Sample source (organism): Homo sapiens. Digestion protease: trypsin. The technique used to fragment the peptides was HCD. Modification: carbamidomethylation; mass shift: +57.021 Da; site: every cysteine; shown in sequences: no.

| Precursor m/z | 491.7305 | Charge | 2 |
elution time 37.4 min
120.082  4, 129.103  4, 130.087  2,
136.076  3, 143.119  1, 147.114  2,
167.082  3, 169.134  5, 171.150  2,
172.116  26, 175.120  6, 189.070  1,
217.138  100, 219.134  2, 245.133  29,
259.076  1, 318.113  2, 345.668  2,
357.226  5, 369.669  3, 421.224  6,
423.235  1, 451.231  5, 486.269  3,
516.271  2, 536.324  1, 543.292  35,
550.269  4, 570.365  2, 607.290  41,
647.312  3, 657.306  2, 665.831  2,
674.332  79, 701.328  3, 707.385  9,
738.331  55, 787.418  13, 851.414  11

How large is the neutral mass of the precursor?
Mass (neutral) 981.446 Da, computed as (m/z − 1.00728) × 2.

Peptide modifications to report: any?
Yep: oxidation on M7.

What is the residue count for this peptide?
Residues: 8.

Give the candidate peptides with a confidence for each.
MLMGEVM[+15.9949]R, probability 99%

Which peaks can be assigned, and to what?
- y1, 175.120
- internal-MG, 189.070
- a2, 217.138
- b2, 245.133
- internal-MGE, 318.113
- y3-CH4SO, 357.226
- y6++, 369.669
- y3, 421.224
- y4-CH4SO, 486.269
- y5-CH4SO, 543.292
- y4, 550.269
- y5, 607.290
- y6-CH4SO, 674.332
- y6, 738.331
- y7-CH4SO, 787.418
- y7, 851.414

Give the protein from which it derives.
V-type proton ATPase subunit D (ATP6V1D, Q9Y5K8), residues 56 to 63.